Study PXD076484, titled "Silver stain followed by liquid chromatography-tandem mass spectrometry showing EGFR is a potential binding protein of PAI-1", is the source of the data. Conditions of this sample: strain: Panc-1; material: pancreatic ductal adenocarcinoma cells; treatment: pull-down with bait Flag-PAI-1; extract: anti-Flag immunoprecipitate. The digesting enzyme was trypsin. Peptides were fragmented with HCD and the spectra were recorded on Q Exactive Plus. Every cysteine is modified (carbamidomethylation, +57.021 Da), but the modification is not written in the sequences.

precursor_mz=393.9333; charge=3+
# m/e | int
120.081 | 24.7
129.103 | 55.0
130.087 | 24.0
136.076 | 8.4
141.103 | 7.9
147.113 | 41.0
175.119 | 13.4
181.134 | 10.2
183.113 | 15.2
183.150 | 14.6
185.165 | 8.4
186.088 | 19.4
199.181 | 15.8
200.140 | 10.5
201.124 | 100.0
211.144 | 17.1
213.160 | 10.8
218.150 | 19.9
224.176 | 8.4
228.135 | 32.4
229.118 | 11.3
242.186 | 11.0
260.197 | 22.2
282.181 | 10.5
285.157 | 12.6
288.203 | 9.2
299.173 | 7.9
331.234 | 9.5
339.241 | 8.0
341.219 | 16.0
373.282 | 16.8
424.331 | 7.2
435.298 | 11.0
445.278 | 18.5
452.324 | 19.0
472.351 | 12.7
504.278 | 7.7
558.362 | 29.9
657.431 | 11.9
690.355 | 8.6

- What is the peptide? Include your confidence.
  KLPLAGQVLLK (confidence 0.99)

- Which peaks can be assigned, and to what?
  y1 = 147.113 | y2 = 260.197 | y3 = 373.282 | y4 = 472.351 | y6 = 657.431 | b2 = 242.186 | b3 = 339.241 | b4 = 452.324 | y1-H2O = 129.103 | y1-NH3 = 130.087 | b2-H2O = 224.176 | b4-NH3 = 435.298 | b4-NH3(2+) = 218.150 | b6-NH3(2+) = 282.181 | a4 = 424.331 | int(GQV) = 285.157 | int(QVL) = 341.219